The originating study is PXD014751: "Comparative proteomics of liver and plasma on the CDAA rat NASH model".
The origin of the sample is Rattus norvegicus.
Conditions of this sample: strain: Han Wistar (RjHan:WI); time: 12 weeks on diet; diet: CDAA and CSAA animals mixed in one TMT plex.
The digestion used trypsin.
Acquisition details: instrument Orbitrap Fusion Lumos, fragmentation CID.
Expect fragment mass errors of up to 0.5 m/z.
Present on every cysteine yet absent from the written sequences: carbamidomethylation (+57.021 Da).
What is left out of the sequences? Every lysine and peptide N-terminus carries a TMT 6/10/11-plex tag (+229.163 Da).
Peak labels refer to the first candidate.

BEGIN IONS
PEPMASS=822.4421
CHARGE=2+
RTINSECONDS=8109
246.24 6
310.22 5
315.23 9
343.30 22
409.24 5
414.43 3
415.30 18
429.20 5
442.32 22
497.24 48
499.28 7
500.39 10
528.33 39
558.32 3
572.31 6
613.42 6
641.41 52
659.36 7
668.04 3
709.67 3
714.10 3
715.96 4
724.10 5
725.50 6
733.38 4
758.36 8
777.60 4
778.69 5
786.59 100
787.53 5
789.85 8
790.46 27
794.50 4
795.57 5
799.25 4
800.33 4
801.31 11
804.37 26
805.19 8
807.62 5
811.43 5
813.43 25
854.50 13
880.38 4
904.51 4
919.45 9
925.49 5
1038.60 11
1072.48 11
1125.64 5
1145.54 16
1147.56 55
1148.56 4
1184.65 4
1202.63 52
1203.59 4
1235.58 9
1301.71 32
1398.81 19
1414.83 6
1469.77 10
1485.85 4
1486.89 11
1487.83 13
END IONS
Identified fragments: y2 +AR (246.24); y8 (790.46); y9 +E (919.45); y11 +PE (1145.54); y12 +G (1202.63); y13 +V (1301.71); b1 +L (343.30); b2 +V (442.32); b3 +G (499.28); b5 +PE (725.50); b6 +E (854.50); b7 +A (925.49); b8 +L (1038.60); b9 +S (1125.64); b12 +SGE (1398.81); b13 +A (1469.77); y4-NH3 (415.30); a1 (315.23); a2 (414.43); precursor-H2O++ (813.43); y12 13C (1203.59)
Suggested sequence: LVGPEEALSSGEAR (confidence 99%)
Modifications: only the fixed ones; Elemental formula: C67[13C]4H119N18[15N]O25; Error: -2.0 ppm; Explained intensity: 37%; Backbone bonds with an ion: 10 of 13; Taxon: Rattus norvegicus; Precursor neutral mass: 1642.870 Da; Residues whose order the peaks leave open: P4-E5, S10-E12